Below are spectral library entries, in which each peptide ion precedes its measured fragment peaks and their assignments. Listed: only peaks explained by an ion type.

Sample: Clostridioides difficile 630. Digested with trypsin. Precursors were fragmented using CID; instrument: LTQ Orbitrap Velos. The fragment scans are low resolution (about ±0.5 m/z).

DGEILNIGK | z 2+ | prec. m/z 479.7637
544.35=1.00 [y5] 657.44=0.75 [y6] 415.21=0.42 [b4]
431.18=0.35 [y4] 302.08=0.34 [b3] 528.18=0.19 [b5]
755.41=0.13 [b7] 317.25=0.11 [y3] 658.40=0.11 [y6+i]
786.45=0.10 [y7] 204.08=0.10 [y2] 284.12=0.08 [b3-H2O]
737.42=0.08 [b7-H2O] 812.46=0.07 [b8] 187.18=0.07 [y2-NH3]
Estimated confidence: 0.99

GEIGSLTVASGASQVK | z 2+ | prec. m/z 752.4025
676.37=1.00 [y7] 947.55=0.92 [y10] 589.35=0.90 [y6]
743.58=0.80 [p-H2O²⁺] 739.39=0.53 [b8-H2O] 846.49=0.52 [y9]
461.26=0.52 [y4] 659.53=0.51 [y14²⁺] 948.53=0.49 [y10+i]
1043.63=0.42 [b12] 1357.76=0.33 [b15] 810.42=0.31 [b9-H2O]
828.47=0.29 [b9] 897.44=0.29 [b10-H2O] 677.36=0.27 [y7+i]
658.38=0.26 [b7] 557.39=0.25 [b6] 915.50=0.25 [b10]
1358.77=0.21 [b15+i] 539.28=0.21 [b6-H2O] 640.34=0.21 [b7-H2O]
1060.58=0.20 [y11] 1130.70=0.20 [b13 or y12-NH3] 847.48=0.19 [y9+i]
1204.76=0.18 [y13] 590.36=0.18 [y6+i] 1025.52=0.17 [b12-H2O]
462.24=0.14 [y4+i] 532.30=0.14 [y5] 1205.70=0.14 [y13+i]
1258.67=0.13 [b14] 740.46=0.12 [b8-H2O+i] 1061.64=0.12 [y11+i]
1147.72=0.12 [y12] 916.48=0.11 [b10+i] 1044.69=0.11 [b12+i]
374.26=0.11 [y3] 747.50=0.11 [y8] 426.17=0.11 [b5-H2O]
1112.54=0.10 [b13-H2O] 1339.75=0.10 [b15-H2O] 898.56=0.10 [b10-H2O+i]
811.57=0.09 [b9-H2O+i] 1026.56=0.09 [b12-H2O+i] 1259.72=0.08 [b14+i]
357.19=0.08 [b4] 246.18=0.07 [y2] 465.31=0.07 [y10-H2O²⁺]
1148.71=0.06 [y12+i] 954.59=0.06 [b11-H2O] 443.20=0.05 [y4-H2O]
Estimated confidence: 0.99

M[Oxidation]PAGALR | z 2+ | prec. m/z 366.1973
357.24=1.00 [p-H2O²⁺] 416.32=0.26 [y4] 487.35=0.26 [y5]
245.09=0.14 [b2] 584.43=0.10 [y6] 316.15=0.10 [b3]
288.25=0.10 [y2] 175.12=0.05 [y1] 557.35=0.05 [b6]
292.79=0.04 [y6²⁺] 359.29=0.03 [y3] 355.22=0.03 [b4-H2O]
217.10=0.03 [a2] 488.36=0.02 [y5+i] 417.34=0.02 [y4+i]
558.33=0.01 [b6+i]
Estimated confidence: 0.99